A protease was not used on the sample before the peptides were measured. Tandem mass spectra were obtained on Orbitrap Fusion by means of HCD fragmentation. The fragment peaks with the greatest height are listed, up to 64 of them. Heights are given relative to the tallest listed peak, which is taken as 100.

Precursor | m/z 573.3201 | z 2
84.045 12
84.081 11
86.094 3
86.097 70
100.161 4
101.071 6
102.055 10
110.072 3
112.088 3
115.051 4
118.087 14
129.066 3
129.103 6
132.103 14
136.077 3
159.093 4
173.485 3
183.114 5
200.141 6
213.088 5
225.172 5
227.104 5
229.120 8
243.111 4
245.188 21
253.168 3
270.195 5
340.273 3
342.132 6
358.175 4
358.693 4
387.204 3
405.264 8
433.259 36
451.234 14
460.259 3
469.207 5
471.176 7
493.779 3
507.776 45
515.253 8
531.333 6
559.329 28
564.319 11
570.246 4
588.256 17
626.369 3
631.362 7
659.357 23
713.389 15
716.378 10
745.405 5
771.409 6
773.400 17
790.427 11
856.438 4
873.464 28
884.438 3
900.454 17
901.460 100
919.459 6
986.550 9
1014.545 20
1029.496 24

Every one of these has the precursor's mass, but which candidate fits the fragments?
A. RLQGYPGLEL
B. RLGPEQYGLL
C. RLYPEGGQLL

It is C, RLYPEGGQLL.

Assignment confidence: secure, 99%
Assignments:
ion	m/z
b8	901.46
Imm-L/I	86.10
b9++	507.78
b3	433.26
a8	873.46
b5	659.36
y2	245.19
b9	1014.55
b7	773.40
y7	713.39
b8++	451.23
y1	132.10
Imm-E-H2O	84.05
precursor-H2O++	564.32
b6	716.38
Imm-E	102.06
a9	986.55
a3	405.26
a5	631.36
Imm-Q	101.07
internal PEGGQ	469.21
a7	745.41
b2	270.20
internal PE	227.10
internal GG	115.05
internal GGQ	243.11
b6++	358.69
Imm-Y	136.08
b7++	387.20
b2-NH3	253.17
b8-NH3	884.44
Imm-R-NH3	112.09